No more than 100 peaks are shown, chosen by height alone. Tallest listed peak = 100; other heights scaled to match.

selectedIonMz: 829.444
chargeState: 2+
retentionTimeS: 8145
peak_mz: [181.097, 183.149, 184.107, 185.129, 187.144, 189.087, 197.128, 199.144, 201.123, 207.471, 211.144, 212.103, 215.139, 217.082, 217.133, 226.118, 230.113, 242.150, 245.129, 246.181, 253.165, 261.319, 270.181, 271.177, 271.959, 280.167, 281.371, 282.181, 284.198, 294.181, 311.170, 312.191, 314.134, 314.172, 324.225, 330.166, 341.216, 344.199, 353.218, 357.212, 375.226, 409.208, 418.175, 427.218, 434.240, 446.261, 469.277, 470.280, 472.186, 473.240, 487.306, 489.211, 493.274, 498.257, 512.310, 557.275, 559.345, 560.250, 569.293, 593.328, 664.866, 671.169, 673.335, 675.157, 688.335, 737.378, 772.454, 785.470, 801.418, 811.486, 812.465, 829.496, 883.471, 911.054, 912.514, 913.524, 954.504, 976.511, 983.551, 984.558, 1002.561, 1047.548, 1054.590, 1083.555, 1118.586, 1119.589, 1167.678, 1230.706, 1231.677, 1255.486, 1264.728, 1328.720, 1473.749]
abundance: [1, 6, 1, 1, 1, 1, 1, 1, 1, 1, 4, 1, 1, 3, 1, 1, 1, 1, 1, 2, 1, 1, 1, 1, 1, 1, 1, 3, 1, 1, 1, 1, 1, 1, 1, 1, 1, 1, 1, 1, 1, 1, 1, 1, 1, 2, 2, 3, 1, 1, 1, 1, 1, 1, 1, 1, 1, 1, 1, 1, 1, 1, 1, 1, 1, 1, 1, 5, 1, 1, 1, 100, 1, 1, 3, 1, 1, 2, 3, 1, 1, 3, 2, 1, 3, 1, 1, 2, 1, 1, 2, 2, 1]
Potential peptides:
  TDLPLAAGM(ox)NVIAEVK: 99%
Modifications: oxidation on M9; Elemental formula: C72H124N18O24S; Intensity explained: 23%; Cleavages seen: 11 of 15; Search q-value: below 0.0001; From protein: Multidrug resistance protein A (emrA, Q8KG63); Position in protein: 313-328; Order not fixed by the main ion series: T1-D2, G8-M9, N10-V11, V15-K16
Peak annotations: 189.09 a2, 217.08 b2, 246.18 y2, 282.18 int PLA, 284.20 int VIA, 314.17 int IAE, 330.17 b3, 353.22 int PLAA, 357.21 y3-H2O, 375.23 y3, 409.21 b4-H2O, 418.18 int GM(ox)NV, 427.22 b4, 446.26 y4, 557.28 int PLAAGM(ox), 559.35 y5, 593.33 b6-H2O, 664.87 y13 2+, 772.45 y7, 912.51 y9-CH4SO, 913.52 y9-CH4SO iso1, 976.51 y9, 983.55 y10-CH4SO, 984.56 y10-CH4SO iso1, 1047.55 y10, 1054.59 y11-CH4SO, 1118.59 y11, 1119.59 y11 iso1, 1167.68 y12-CH4SO, 1231.68 y12, 1264.73 y13-CH4SO, 1328.72 y13

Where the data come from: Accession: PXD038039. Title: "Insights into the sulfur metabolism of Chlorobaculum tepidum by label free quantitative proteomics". Sample species: Chlorobaculum tepidum TLS. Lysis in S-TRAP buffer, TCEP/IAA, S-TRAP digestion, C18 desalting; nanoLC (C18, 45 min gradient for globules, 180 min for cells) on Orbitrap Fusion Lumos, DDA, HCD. Sample conditions: material: whole cell lysate; time: 40 hours post incubation. Digestion: trypsin. Peptides were fragmented with HCD.